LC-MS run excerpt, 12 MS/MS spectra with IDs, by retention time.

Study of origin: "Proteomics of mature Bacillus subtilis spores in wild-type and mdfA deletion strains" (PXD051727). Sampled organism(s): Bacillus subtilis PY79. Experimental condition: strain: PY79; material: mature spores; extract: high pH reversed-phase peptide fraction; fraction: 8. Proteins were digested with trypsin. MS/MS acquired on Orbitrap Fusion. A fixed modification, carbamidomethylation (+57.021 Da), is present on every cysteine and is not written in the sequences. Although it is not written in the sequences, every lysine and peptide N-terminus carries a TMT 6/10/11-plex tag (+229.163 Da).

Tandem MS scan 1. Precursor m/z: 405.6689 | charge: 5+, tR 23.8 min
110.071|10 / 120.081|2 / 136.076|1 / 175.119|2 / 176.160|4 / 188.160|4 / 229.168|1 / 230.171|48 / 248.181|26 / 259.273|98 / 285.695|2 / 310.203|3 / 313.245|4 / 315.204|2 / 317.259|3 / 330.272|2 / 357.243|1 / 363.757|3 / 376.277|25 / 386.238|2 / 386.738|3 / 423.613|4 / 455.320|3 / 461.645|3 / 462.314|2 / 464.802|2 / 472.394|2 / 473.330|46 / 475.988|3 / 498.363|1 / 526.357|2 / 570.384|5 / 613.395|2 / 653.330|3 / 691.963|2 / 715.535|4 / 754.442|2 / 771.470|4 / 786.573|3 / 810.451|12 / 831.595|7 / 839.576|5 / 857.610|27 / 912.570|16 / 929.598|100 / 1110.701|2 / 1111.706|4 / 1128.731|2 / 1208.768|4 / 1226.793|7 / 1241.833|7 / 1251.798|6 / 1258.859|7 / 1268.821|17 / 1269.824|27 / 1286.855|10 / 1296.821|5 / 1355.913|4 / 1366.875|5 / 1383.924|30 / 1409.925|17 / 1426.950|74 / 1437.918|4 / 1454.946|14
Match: RKADKPAPPK
Assignment confidence: 0.99
Cleavages seen: 5 of 9
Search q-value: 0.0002
Measured neutral mass: 2023.308 Da
Residues the ladder does not order: R1-D4, P6-A7
Marked peaks:
- 929.598: b4
- 1426.950: a7
- 230.171: whole tag
- 473.330: y2
- 1269.824: b5-NH3
- 376.277: y1
- 912.570: b4-NH3
- 1454.946: b7
- 1286.855: b5
- 1258.859: a5
- 570.384: y3
- 1366.875: b6-NH3
- 715.535: a2
- 1437.918: b7-NH3
- 455.320: y2-H2O
- 786.573: a3
- 363.757: b2-NH3^2+
- 526.357: int. KPA
- 285.695: y3^2+

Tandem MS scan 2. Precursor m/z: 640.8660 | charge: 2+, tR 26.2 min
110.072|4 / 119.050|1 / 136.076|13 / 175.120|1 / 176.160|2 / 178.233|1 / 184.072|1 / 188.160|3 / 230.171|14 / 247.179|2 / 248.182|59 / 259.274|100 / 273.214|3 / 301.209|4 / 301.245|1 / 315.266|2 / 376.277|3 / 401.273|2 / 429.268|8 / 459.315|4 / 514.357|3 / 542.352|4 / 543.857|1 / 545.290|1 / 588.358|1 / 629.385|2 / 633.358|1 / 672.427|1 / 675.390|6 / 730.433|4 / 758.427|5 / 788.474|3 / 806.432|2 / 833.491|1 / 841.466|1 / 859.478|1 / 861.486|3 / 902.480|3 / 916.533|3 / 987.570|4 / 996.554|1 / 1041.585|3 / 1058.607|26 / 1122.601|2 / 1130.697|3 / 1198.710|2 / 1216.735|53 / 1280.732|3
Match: AQISEM[Oxidation]K
Assignment confidence: 0.90
Cleavages seen: 6 of 6
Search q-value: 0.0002
Measured neutral mass: 1279.717 Da
Residues the ladder does not order: none
Marked peaks:
- 230.171: whole tag
- 429.268: b2
- 675.390: y4-CH4SO
- 758.427: b5
- 542.352: b3
- 730.433: a5
- 301.209: b1
- 459.315: y2-CH4SO
- 273.214: a1
- 514.357: a3
- 1280.732: precursor
- 788.474: y5-CH4SO
- 376.277: y1
- 916.533: y6-CH4SO
- 629.385: b4
- 401.273: a2
- 588.358: y3-CH4SO
- 841.466: b6-CH4SO

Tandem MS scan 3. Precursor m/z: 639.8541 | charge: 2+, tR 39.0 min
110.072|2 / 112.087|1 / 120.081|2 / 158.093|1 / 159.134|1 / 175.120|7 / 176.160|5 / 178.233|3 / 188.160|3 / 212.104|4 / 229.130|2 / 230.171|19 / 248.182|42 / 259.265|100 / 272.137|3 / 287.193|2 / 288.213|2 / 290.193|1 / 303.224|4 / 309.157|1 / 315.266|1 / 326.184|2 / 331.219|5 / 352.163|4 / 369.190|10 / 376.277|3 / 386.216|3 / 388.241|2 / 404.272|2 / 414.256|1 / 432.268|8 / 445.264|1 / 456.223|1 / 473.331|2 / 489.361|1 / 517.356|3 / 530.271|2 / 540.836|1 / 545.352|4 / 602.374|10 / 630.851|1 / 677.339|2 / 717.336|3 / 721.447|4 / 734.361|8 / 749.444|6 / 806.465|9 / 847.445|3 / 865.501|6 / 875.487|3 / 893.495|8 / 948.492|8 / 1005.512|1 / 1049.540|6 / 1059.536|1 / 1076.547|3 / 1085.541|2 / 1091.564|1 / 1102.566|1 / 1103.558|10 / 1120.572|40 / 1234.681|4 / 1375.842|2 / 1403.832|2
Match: TTIGFGSPNR
Assignment confidence: 0.99
Cleavages seen: 8 of 9
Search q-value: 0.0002
Measured neutral mass: 1277.694 Da
Residues the ladder does not order: P8-N9
Marked peaks:
- 230.171: whole tag
- 602.374: b4
- 369.190: y3-NH3
- 806.465: b6
- 432.268: b2
- 948.492: y9
- 734.361: y7
- 893.495: b7
- 175.120: y1
- 749.444: b5
- 865.501: a7
- 331.219: b1
- 303.224: a1
- 721.447: a5
- 545.352: b3
- 847.445: y8
- 272.137: y2-NH3
- 386.216: y3
- 875.487: b7-H2O
- 717.336: y7-NH3
- 517.356: a3
- 530.271: y5
- 120.081: Imm-F
- 404.272: a2
- 677.339: y6
- 630.851: precursor-H2O^2+
- 158.093: y1-NH3
- 112.087: Imm-R-NH3
- 414.256: b2-H2O
- 456.223: y4-NH3

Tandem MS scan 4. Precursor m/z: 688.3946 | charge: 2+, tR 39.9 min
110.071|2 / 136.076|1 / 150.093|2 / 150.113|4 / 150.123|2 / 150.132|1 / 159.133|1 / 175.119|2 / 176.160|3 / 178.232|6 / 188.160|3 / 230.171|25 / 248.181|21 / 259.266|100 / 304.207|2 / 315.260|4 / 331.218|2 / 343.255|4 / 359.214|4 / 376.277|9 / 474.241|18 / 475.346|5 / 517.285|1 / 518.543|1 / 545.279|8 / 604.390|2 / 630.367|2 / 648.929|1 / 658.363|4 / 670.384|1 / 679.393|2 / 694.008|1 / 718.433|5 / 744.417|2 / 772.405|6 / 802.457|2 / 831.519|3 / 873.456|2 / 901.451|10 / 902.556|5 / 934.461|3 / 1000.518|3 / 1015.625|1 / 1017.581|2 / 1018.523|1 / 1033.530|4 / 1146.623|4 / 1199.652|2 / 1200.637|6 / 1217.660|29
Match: EDAINEVK
Assignment confidence: 0.99
Cleavages seen: 7 of 7
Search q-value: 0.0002
Measured neutral mass: 1374.775 Da
Residues the ladder does not order: none
Marked peaks:
- 230.171: whole tag
- 474.241: b2
- 901.451: b6
- 376.277: y1
- 545.279: b3
- 772.405: b5
- 902.556: y6
- 475.346: y2
- 718.433: y4
- 359.214: b1
- 658.363: b4
- 1000.518: b7
- 831.519: y5
- 630.367: a4
- 873.456: a6
- 331.218: a1
- 1017.581: y7
- 604.390: y3
- 679.393: precursor-H2O^2+
- 517.285: a3

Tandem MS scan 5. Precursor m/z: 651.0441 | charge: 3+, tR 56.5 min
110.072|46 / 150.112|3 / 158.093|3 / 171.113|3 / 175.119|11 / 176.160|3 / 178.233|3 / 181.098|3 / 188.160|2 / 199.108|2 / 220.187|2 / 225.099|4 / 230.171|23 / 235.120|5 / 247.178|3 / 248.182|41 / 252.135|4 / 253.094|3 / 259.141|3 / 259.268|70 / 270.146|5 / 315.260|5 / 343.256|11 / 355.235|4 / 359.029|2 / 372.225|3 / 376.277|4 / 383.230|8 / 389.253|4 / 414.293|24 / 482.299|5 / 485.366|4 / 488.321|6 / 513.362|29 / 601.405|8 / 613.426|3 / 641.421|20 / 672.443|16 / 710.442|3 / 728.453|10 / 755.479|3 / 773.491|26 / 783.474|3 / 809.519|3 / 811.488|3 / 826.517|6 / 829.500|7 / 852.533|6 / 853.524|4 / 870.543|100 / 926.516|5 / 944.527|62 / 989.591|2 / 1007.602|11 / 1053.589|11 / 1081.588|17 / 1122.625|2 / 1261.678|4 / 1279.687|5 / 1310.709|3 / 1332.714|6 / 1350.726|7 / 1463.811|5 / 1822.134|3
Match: LAVQSTDHPTALVLTR
Assignment confidence: 0.99
Cleavages seen: 14 of 15
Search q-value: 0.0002
Measured neutral mass: 1950.110 Da
Residues the ladder does not order: L14-T15
Marked peaks:
- 870.543: y8
- 944.527: b7
- 110.072: Imm-H
- 513.362: b3
- 773.491: y7
- 414.293: b2
- 230.171: whole tag
- 641.421: b4
- 1081.588: b8
- 672.443: y6
- 343.256: b1
- 175.119: y1
- 1053.589: a8
- 1007.602: y9
- 728.453: b5
- 601.405: y5
- 383.230: int. PTAL
- 1350.726: b11
- 829.500: b6
- 852.533: y8-H2O
- 488.321: y4
- 1332.714: b11-H2O
- 482.299: int. PTALV
- 926.516: b7-H2O
- 1463.811: b12
- 270.146: int. PTA
- 235.120: int. HP
- 315.260: a1
- 1279.687: b10
- 853.524: y8-NH3
- 225.099: int. DH-CO
- 1261.678: b10-H2O
- 252.135: int. PTA-H2O
- 485.366: a3
- 389.253: y3
- 811.488: b6-H2O
- 171.113: int. AV
- 259.141: y2-NH3
- 1310.709: y12
- 710.442: b5-H2O
- 372.225: y3-NH3
- 755.479: y7-H2O
- 181.098: int. PT-H2O
- 253.094: int. DH
- 613.426: a4
- 158.093: y1-NH3
- 989.591: y9-H2O
- 1122.625: y10
- 199.108: int. PT

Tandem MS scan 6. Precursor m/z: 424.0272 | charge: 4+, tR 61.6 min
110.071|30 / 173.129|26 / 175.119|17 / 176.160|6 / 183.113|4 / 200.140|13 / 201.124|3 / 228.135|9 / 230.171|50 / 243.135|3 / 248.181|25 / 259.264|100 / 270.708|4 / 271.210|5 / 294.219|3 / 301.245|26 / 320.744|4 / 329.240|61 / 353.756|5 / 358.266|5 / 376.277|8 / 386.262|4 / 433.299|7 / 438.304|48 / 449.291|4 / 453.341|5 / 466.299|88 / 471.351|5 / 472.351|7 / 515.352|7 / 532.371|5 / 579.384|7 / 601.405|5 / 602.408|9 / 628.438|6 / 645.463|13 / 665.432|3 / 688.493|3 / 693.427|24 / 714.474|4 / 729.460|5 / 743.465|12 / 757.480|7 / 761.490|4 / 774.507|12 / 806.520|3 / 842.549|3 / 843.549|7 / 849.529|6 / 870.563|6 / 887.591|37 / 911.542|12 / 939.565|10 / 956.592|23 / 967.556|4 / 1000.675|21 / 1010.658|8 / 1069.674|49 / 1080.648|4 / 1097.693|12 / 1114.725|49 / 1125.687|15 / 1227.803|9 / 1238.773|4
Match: VHINILEIKR
Assignment confidence: 0.99
Cleavages seen: 8 of 9
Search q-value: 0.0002
Measured neutral mass: 1692.080 Da
Residues the ladder does not order: I8-K9
Marked peaks:
- 466.299: b2
- 329.240: b1
- 230.171: whole tag
- 1114.725: y7
- 438.304: a2
- 887.591: y5
- 110.071: Imm-H
- 301.245: a1
- 693.427: b4
- 1000.675: y6
- 175.119: y1
- 645.463: y3
- 200.140: int. IN-CO
- 774.507: y4
- 1097.693: y7-NH3
- 228.135: int. IN
- 1227.803: y8
- 579.384: b3
- 515.352: y2-NH3
- 757.480: y4-NH3
- 870.563: y5-NH3
- 628.438: y3-NH3
- 471.351: int. IK
- 243.135: int. LE
- 665.432: a4

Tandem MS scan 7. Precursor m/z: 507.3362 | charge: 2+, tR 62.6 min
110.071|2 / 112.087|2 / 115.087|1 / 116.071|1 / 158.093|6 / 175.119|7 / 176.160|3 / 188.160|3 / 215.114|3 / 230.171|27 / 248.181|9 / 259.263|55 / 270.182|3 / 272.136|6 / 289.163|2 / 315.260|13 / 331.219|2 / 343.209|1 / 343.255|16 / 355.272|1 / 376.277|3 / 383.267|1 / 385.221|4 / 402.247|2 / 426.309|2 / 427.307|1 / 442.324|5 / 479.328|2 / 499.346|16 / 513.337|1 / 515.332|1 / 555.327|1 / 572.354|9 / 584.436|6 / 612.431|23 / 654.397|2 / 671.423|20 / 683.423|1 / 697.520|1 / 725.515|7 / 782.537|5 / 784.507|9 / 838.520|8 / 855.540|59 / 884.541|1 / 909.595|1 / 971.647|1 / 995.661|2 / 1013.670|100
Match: IVGLLGGR
Assignment confidence: 0.99
Cleavages seen: 7 of 7
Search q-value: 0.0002
Measured neutral mass: 1012.658 Da
Residues the ladder does not order: none
Marked peaks:
- 1013.670: precursor
- 230.171: whole tag
- 612.431: b4
- 671.423: y7
- 343.255: b1
- 499.346: b3
- 315.260: a1
- 572.354: y6
- 725.515: b5
- 175.119: y1
- 158.093: y1-NH3
- 584.436: a4
- 272.136: y3-NH3
- 782.537: b6
- 442.324: b2
- 385.221: y4-NH3
- 270.182: int. VGL
- 215.114: y2-NH3
- 402.247: y4
- 289.163: y3
- 112.087: Imm-R-NH3
- 654.397: y7-NH3
- 515.332: y5
- 697.520: a5
- 555.327: y6-NH3
- 383.267: int. VGLL

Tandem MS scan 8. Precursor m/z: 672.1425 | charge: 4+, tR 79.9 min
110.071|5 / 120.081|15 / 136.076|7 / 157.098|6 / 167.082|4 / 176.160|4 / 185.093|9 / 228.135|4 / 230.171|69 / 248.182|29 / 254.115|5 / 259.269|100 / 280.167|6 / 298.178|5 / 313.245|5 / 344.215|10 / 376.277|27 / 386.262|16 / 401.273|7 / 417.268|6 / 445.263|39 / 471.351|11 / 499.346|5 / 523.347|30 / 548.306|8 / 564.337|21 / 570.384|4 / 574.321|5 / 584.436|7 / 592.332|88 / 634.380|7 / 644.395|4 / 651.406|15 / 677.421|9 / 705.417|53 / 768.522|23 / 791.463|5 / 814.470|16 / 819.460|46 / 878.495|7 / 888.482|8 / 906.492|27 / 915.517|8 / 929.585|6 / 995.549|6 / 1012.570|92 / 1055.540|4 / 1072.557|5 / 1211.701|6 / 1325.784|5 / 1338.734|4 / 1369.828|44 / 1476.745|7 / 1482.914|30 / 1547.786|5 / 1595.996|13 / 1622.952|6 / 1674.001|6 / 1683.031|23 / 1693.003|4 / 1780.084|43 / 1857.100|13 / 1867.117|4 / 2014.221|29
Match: NTFINSPSLLKPTYQFK
Assignment confidence: 0.99
Cleavages seen: 16 of 16
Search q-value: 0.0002
Measured neutral mass: 2684.541 Da
Residues the ladder does not order: none
Marked peaks:
- 1012.570: y6
- 592.332: b3
- 230.171: whole tag
- 705.417: b4
- 819.460: b5
- 1369.828: y7
- 1780.084: y11
- 445.263: b2
- 523.347: y2
- 1482.914: y8
- 906.492: b6
- 376.277: y1
- 768.522: int. PSLLK
- 1683.031: y10
- 564.337: a3
- 814.470: y4
- 120.081: Imm-F
- 651.406: y3
- 1595.996: y9
- 471.351: int. LK
- 344.215: b1
- 677.421: a4
- 185.093: int. SP
- 888.482: b6-H2O
- 915.517: y5
- 878.495: a6
- 634.380: y3-NH3
- 584.436: int. LLK
- 136.076: Imm-Y
- 417.268: a2
- 1674.001: b11
- 280.167: int. PSL-H2O
- 157.098: int. SP-CO
- 995.549: y6-NH3
- 574.321: b3-H2O
- 791.463: a5
- 298.178: int. PSL
- 1072.557: b8-H2O
- 167.082: int. SP-H2O
- 228.135: int. IN
- 1867.117: y12

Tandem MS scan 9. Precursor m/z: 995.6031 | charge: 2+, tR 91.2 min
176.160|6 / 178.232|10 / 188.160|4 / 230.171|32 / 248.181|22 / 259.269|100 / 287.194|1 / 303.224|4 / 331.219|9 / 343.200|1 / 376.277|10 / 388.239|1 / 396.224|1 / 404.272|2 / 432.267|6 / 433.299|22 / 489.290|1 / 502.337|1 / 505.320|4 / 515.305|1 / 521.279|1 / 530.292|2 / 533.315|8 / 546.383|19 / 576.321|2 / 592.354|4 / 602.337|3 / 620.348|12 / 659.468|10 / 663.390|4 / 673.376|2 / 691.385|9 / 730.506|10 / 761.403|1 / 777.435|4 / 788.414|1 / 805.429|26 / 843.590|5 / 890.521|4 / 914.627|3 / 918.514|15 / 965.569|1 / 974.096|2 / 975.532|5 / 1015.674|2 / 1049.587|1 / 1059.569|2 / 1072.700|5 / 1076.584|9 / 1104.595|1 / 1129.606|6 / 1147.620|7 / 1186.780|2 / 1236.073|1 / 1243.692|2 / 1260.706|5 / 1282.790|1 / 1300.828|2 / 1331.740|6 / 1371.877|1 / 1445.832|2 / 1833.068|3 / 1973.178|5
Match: TTTSANLGTALAILGK
Assignment confidence: 0.99
Cleavages seen: 15 of 15
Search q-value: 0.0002
Measured neutral mass: 1989.192 Da
Residues the ladder does not order: none
Marked peaks:
- 230.171: whole tag
- 805.429: b6
- 433.299: y2
- 546.383: y3
- 918.514: b7
- 620.348: b4
- 730.506: y5
- 659.468: y4
- 376.277: y1
- 691.385: b5
- 331.219: b1
- 1076.584: b9
- 533.315: b3
- 1147.620: b10
- 432.267: b2
- 1331.740: b12
- 1129.606: b10-H2O
- 975.532: b8
- 1072.700: y9
- 843.590: y6
- 1260.706: b11
- 777.435: a6
- 663.390: a5
- 592.354: a4
- 505.320: a3
- 303.224: a1
- 890.521: a7
- 914.627: y7
- 602.337: b4-H2O
- 673.376: b5-H2O
- 404.272: a2
- 1015.674: y8
- 515.305: b3-H2O
- 343.200: int. LGTA
- 1282.790: y11-NH3

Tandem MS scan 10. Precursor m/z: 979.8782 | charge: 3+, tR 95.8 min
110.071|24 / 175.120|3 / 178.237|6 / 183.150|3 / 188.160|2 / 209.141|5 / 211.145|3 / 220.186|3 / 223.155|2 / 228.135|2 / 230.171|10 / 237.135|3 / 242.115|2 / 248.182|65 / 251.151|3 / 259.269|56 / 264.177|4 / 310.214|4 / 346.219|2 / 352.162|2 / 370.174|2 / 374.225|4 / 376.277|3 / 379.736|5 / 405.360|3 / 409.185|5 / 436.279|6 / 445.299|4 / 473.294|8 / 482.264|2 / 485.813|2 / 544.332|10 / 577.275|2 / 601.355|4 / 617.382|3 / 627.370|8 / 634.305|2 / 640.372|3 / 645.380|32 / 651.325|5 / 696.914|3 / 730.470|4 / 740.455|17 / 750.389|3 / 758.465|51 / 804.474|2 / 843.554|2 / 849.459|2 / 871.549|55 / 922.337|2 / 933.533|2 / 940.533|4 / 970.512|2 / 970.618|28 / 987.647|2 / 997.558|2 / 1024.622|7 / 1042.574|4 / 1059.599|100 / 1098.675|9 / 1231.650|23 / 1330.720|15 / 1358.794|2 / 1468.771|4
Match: GSVATLLVQTGTLHVGDPIVVGNTFGR
Assignment confidence: 0.90
Cleavages seen: 15 of 26
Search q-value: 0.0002
Measured neutral mass: 2936.613 Da
Residues the ladder does not order: G1-S2, T10-H14, G16-D17, P18-I19, G22-G26
Marked peaks:
- 1059.599: y10
- 871.549: b7
- 758.465: b6
- 645.380: b5
- 970.618: b8
- 110.071: Imm-H
- 1231.650: y12
- 740.455: b6-H2O
- 1330.720: y13
- 544.332: b4
- 230.171: whole tag
- 1098.675: b9
- 627.370: b5-H2O
- 473.294: b3
- 409.185: int. HVGD
- 651.325: y6
- 209.141: int. HV-CO
- 730.470: a6
- 445.299: a3
- 374.225: b2
- 310.214: int. PIV
- 1042.574: y10-NH3
- 237.135: int. HV
- 750.389: y7
- 175.120: y1
- 251.151: int. LH
- 183.150: int. PI-CO
- 617.382: a5
- 211.145: int. PI
- 843.554: a7
- 228.135: int. VQ
- 804.474: b14^2+
- 577.275: y5-NH3
- 849.459: y8
- 223.155: int. LH-CO

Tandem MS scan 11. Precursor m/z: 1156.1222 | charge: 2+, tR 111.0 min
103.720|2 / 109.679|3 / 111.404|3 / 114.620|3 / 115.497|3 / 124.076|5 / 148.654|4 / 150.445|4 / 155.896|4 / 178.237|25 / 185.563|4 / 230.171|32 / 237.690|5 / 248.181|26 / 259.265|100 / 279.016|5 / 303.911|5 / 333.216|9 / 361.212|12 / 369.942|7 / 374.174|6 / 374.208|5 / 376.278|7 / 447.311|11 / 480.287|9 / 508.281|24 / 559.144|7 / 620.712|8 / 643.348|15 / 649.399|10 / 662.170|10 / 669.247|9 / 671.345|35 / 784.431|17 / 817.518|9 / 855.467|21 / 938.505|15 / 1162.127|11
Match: MFYLAM[Oxidation]APEFFGTIAK
Assignment confidence: 0.90
Cleavages seen: 7 of 15
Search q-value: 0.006
Measured neutral mass: 2310.230 Da
Residues the ladder does not order: M6-I14
Marked peaks:
- 671.345: b3
- 230.171: whole tag
- 508.281: b2
- 855.467: b5
- 784.431: b4
- 938.505: b6-CH4SO
- 643.348: a3
- 361.212: b1
- 447.311: y2
- 333.216: a1
- 480.287: a2
- 376.278: y1
- 374.174: int. PEF

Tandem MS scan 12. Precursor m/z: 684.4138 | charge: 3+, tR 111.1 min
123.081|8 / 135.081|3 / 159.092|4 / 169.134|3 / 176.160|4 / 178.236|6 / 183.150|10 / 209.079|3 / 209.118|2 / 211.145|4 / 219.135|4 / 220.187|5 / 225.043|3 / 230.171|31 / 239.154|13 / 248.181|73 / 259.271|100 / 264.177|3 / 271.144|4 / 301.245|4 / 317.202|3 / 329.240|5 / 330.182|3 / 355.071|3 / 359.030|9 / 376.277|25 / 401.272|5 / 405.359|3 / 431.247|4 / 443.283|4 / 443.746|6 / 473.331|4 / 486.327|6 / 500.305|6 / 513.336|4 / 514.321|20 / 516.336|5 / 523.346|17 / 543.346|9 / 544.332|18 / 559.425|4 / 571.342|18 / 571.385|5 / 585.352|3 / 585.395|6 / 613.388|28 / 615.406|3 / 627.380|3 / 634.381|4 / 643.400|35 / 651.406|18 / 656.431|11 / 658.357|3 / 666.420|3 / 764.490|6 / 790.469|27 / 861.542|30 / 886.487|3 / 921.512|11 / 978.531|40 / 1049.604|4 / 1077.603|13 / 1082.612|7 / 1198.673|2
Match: SNLVFMGVLPLQFK
Assignment confidence: 0.90
Cleavages seen: 13 of 13
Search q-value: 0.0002
Measured neutral mass: 2050.220 Da
Residues the ladder does not order: none
Marked peaks:
- 978.531: b7
- 643.400: b4
- 230.171: whole tag
- 861.542: y5
- 790.469: b5
- 376.277: y1
- 544.332: b3
- 651.406: y3
- 523.346: y2
- 1077.603: b8
- 921.512: b6
- 764.490: y4
- 516.336: a3
- 1049.604: a8
- 431.247: b2
- 634.381: y3-NH3
- 615.406: a4
- 317.202: b1